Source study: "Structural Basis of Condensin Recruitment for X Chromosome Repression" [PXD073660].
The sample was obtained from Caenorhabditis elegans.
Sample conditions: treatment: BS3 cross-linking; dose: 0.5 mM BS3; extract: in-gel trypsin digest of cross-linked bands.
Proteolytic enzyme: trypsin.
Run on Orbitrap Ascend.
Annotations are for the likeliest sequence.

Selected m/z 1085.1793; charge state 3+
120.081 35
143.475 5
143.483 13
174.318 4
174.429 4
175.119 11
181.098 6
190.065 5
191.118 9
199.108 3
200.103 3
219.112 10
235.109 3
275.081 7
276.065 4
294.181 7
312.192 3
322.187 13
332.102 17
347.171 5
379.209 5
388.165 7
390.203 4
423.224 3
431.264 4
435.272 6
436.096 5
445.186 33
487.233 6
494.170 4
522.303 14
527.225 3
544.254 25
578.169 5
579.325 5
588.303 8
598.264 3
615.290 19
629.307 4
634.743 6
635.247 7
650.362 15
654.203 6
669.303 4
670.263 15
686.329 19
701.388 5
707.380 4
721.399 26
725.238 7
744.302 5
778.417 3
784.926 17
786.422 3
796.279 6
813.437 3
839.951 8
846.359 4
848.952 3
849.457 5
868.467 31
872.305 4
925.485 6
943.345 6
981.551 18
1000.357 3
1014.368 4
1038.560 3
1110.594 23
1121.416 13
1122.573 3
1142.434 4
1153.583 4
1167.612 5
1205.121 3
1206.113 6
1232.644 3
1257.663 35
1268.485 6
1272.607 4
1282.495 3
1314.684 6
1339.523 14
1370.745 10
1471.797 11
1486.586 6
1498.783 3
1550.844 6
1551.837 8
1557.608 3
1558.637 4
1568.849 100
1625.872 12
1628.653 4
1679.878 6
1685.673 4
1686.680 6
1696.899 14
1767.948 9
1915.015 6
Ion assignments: F immonium 120.081 | y1 175.119 | int(PT-H2O) 181.098 | a1 190.065 | int(FA-CO) 191.118 | int(PT) 199.108 | int(AQ) 200.103 | int(FA) 219.112 | int(C[Carbamidomethyl]D) 276.065 | int(PTL-H2O) 294.181 | int(PTL) 312.192 | y2 322.187 | b2 332.102 | int(FAQ) 347.171 | int(LFE) 390.203 | y3 435.272 | int(C[Carbamidomethyl]C[Carbamidomethyl]D) 436.096 | b3 445.186 | int(C[Carbamidomethyl]DFA) 494.170 | y4 522.303 | b4-NH3 527.225 | b4 544.254 | int(PTLFE) 588.303 | b5-NH3 598.264 | b5 615.290 | y5 650.362 | b6-NH3 669.303 | b6 686.329 | int(PTLFEL) 701.388 | y6 721.399 | y13^2+ 784.926 | y14-H2O^2+ 839.951 | b7 846.359 | y14^2+ 848.952 | y14^2+ 13C 849.457 | y7 868.467 | y8 981.551 | y9 1110.594 | b9 1121.416 | y10 1257.663 | b10 1268.485 | b11 1339.523 | y11 1370.745 | y12 1471.797 | b12 1486.586 | y13-H2O 1550.844 | y13-H2O 13C 1551.837 | y13 1568.849 | y14-NH3 1679.878 | b14 1685.673 | b14 13C 1686.680 | y14 1696.899 | y15 1767.948 | y16 1915.015
Proposed peptides:
1) [Carbamidomethyl]-C[Carbamidomethyl]NLVAAC[Carbamidomethyl]C[Carbamidomethyl]DFAFAQPTLFELFAQSLFR 65%
2) other 35%
Observed mass: 3252.516 Da